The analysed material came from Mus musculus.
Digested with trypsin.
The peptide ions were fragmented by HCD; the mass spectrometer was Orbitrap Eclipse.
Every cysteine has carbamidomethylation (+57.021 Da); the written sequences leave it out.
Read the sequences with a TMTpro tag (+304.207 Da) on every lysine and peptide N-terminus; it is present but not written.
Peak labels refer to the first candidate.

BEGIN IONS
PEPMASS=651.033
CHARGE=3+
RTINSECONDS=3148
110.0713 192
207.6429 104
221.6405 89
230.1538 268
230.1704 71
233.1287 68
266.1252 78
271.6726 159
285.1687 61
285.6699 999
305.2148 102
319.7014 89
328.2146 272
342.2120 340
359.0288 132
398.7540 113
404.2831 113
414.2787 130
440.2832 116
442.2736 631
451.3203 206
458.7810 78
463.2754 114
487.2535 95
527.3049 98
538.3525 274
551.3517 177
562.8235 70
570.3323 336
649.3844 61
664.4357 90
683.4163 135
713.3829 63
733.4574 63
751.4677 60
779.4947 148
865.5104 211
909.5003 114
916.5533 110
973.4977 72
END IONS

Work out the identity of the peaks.
y1 +K 451.3203
y3 +DM(ox) 713.3829
y5 +PY 973.4977
y5^2 487.2535
b1 +V 404.2831
b2 +F 551.3517
b3 +I 664.4357
b4 +S 751.4677
b5 +N 865.5104
y3-CH4SO 649.3844
y5-CH4SO 909.5003
b4-H2O 733.4574
intact tag 305.2148

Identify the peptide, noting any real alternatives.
{"VFISNIPYDM(ox)K": 0.99}

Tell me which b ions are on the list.
b1, b2, b3, b4 and b5.

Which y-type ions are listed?
y1, y3 and y5.

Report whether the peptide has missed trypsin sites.
No.